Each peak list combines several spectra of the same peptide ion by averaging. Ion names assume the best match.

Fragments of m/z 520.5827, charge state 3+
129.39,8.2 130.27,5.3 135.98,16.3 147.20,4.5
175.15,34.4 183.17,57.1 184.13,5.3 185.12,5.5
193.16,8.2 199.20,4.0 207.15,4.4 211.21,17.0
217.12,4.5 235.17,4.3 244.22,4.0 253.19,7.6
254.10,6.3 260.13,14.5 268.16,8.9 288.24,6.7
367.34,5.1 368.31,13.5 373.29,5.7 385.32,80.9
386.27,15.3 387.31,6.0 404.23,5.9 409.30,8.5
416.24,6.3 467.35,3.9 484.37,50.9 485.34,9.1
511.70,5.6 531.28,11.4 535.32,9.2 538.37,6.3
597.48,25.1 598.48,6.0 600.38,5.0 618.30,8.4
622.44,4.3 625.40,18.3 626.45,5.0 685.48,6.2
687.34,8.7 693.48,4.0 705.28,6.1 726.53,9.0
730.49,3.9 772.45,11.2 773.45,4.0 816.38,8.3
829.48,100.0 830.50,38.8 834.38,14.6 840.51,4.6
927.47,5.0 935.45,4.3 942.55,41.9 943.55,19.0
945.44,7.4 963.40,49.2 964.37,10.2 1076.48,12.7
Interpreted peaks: 175.15 = y1 +R, 288.24 = y2 +L, 385.32 = y3 +P, 193.16 = y3^2+, 484.37 = y4 +V, 597.48 = y5 +I, 726.53 = y6 +E, 942.55 = y8 +SE, 416.24 = b3 +YDH, 531.28 = b4 +D, 618.30 = b5 +S, 705.28 = b6 +S, 834.38 = b7 +E, 963.40 = b8 +E, 1076.48 = b9 +I, 693.48 = b12^2+ +VPL, 367.34 = y3-18, 368.31 = y3-17, 467.35 = y4-17, 687.34 = b6-18, 816.38 = b7-18, 945.44 = b8-18, 386.27 = y3 iso1, 485.34 = y4 iso1, 598.48 = y5 iso1, 943.55 = y8 iso1, 964.37 = b8 iso1
Matches:
- YDHDSSEEIVPLR	99%
Formula: C67H102N18O25
Explained intensity: 52%
Bond coverage: 10 of 12
Order taken from the database: Y1-H3

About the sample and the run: organism=Zea mays. The experiment used HCD for fragmentation. Expect fragment mass errors of up to 0.5 m/z.